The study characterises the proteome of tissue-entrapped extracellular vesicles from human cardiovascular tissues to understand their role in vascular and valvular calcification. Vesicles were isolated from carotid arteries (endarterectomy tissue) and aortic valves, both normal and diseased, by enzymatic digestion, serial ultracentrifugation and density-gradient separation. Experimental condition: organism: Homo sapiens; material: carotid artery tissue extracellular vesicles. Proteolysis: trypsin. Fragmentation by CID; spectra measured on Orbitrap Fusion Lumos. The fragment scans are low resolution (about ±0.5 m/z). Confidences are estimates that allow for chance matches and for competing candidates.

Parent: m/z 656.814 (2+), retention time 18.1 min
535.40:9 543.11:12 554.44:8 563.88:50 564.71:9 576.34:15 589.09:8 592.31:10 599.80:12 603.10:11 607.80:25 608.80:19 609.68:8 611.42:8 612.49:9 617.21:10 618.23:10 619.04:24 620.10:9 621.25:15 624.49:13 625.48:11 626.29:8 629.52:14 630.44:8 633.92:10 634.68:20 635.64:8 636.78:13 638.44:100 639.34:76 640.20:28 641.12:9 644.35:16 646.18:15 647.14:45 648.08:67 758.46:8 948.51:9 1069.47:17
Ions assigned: -
Peptide candidates: none found